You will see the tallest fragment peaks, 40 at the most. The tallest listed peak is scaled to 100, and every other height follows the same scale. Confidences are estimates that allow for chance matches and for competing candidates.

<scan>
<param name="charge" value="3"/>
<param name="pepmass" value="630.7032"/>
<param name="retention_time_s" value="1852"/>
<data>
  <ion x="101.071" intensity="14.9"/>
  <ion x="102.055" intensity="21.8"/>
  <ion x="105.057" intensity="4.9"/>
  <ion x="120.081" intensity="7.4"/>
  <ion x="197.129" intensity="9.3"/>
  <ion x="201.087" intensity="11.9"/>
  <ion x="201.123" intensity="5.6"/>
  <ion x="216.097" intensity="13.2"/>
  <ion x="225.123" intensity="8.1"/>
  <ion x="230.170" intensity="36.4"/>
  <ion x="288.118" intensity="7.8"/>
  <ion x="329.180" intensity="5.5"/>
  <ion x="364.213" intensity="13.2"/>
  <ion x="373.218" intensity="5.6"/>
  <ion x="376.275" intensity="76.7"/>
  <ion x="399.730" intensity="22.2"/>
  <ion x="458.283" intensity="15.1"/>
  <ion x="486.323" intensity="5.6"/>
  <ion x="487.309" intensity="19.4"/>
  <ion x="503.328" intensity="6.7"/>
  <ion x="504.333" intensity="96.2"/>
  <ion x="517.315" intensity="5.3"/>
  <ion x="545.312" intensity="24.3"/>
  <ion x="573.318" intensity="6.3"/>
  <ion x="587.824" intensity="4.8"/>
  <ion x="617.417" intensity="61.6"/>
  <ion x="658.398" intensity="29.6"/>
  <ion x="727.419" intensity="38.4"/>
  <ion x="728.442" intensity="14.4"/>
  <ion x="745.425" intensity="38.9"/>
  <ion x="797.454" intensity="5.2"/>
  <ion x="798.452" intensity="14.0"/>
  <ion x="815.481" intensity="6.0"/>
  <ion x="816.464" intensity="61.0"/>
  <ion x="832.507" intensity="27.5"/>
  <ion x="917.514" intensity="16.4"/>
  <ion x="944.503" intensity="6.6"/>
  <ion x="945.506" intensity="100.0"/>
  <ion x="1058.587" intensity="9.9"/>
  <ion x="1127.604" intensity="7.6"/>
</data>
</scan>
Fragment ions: 376.28 is y1, 504.33 is y2, 617.42 is y3, 832.51 is y5, 458.28 is b2, 545.31 is b3, 658.40 is b4, 745.43 is b5, 816.46 is b6, 945.51 is b7, 1058.59 is b8, 486.32 is y2-H2O, 487.31 is y2-NH3, 728.44 is y4-NH3, 815.48 is y5-NH3, 727.42 is b5-H2O, 798.45 is b6-H2O, 1127.60 is b9-H2O, 517.32 is a3, 917.51 is a7, 201.09 is internal-AE, 201.12 is internal-SL, 216.10 is internal-SQ, 288.12 is internal-SAE, 329.18 is internal-LSQ, 101.07 is imm Q, 102.06 is imm E, 230.17 is whole tag
Suggested sequence: (tmt)-IDSLSAELSQLQK(tmt)
Assignment confidence: 0.99
Not ruled out: none found
Calculated mass: 1889.0875 Da
Mass error: +0.1 ppm
Share of listed intensity explained: 89%
Backbone bonds with an ion: 10 of 12
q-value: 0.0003
Precursor neutral mass: 1889.088 Da

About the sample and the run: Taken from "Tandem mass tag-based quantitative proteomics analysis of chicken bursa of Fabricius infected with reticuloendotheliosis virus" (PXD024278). The sample analysed here came from Gallus gallus. The study examines how reticuloendotheliosis virus infection changes the proteome of the chicken bursa of Fabricius over time. Uninfected control chickens were compared with chickens 7, 14, 21 and 28 days after intraperitoneal infection, three chickens per group, using TMT labelling with all groups pooled in each multiplexed set. Experimental condition: strain: specific-pathogen-free chicken; material: bursa of Fabricius; fraction: 5. Protein digestion was performed with trypsin. Instrument used: Q Exactive Plus. Fragmentation used: HCD.